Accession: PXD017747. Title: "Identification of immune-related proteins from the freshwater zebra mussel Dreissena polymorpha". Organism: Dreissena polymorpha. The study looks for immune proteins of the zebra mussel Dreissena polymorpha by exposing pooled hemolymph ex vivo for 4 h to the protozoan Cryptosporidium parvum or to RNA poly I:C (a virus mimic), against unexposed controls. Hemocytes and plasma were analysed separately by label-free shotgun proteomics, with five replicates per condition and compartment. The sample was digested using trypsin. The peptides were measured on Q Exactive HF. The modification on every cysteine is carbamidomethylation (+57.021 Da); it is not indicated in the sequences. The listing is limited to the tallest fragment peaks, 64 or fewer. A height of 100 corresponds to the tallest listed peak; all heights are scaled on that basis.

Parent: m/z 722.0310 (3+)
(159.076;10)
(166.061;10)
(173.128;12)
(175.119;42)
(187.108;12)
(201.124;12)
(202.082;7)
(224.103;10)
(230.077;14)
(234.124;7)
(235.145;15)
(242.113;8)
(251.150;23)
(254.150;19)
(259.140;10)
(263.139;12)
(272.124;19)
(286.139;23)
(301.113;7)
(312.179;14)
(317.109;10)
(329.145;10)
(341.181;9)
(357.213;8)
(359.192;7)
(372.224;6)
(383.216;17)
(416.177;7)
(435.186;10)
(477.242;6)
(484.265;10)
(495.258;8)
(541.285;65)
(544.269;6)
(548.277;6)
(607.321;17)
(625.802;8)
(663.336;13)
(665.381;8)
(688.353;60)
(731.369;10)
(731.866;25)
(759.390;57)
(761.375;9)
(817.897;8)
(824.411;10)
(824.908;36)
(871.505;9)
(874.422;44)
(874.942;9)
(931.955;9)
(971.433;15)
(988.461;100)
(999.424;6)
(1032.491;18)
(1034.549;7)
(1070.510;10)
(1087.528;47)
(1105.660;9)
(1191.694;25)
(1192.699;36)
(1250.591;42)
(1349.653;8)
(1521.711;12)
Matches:
  ASLSK(+43.01)LGDVYVNDAFGTAHR (fairly high)
Formula: C94H146N28O31 | Monoisotopic mass: 2163.0709 Da | Mass error: +0.1 ppm | Intensity explained: 68% | Cleavages seen: 16 of 19 | Protein match: Phosphoglycerate kinase (DPMN_103136, A0A9D4H9A4) | Taxon: Dreissena polymorpha | Precursor neutral mass: 2163.071 Da
Interpreted peaks:
159.076	b2
173.128	internal-SL-CO
175.119	y1
201.124	internal-SL
202.082	internal-ND-CO
230.077	internal-ND
234.124	y4-NH3++
235.145	internal-VY-CO
254.150	b3-H2O
259.140	internal-SK(+43.01)
263.139	internal-VY
272.124	internal-GDV
286.139	internal-LGD
301.113	internal-NDA
312.179	y2
329.145	internal-VND
341.181	b4-H2O
359.192	b4
372.224	internal-LSK(+43.01)
383.216	y3
435.186	internal-GDVY
484.265	y4
541.285	y5
544.269	y10++
625.802	y11++
688.353	y6
759.390	y7
817.897	y15++
874.422	y8
971.433	y9-NH3
988.461	y9
1070.510	y10-NH3
1087.528	y10
1250.591	y11
1349.653	y12
1521.711	y14